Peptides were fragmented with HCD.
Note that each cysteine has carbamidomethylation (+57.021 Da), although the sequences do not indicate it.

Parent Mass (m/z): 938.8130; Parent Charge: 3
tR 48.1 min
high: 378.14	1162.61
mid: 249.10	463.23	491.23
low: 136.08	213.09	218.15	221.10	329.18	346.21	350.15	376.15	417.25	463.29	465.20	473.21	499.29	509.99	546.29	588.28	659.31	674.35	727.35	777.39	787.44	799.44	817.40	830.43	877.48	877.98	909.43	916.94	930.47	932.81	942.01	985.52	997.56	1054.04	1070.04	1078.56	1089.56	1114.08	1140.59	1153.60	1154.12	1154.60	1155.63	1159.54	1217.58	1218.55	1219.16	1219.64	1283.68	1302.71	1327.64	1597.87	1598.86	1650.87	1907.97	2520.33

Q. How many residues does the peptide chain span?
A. Length: 25 residues.

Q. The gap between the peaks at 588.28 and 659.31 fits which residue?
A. The separation is 71.03, consistent with alanine (A) at residue mass 71.04.

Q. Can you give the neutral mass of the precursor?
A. 2813.417 Da, found by subtracting 1.00728 from the m/z and multiplying the difference by 3.

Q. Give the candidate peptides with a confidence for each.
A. [Gln->pyro-Glu]-QHELPAWSERPPTFGTPLLQEAQAK (almost certain, 99%)

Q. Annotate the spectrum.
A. {"218.15": "y2", "221.10": "a2", "249.10": "b2", "329.18": "y3-17", "346.21": "y3", "350.15": "a3", "378.14": "b3", "417.25": "y4", "463.23": "a4", "473.21": "b4-18", "491.23": "b4", "499.29": "y9^2", "546.29": "y5", "588.28": "b5", "659.31": "b6", "674.35": "y6", "727.35": "internal-PAWSER", "787.44": "y7", "799.44": "y15^2", "877.48": "y16^2", "877.98": "y16^2 M+1", "909.43": "b16^2", "932.81": "p-18^3", "942.01": "y17^2", "985.52": "y18^2", "997.56": "y9", "1070.04": "y19-17^2", "1078.56": "y19^2", "1114.08": "y20^2", "1153.60": "y21-18^2", "1155.63": "y11", "1162.61": "y21^2", "1217.58": "b10", "1219.16": "y22^2", "1283.68": "y23^2", "1302.71": "y12", "1597.87": "y15"}

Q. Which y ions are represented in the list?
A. y2, y3, y4, y5, y6, y7, y9, y11, y12, y15, y16, y17, y18, y19, y20, y21, y22 and y23.

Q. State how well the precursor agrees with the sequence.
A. Calculated m/z 938.8118 implies an error of +1.2 ppm.

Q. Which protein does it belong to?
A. 5'-nucleotidase domain-containing protein 3 (NT5DC3, Q86UY8), residues 524 to 548.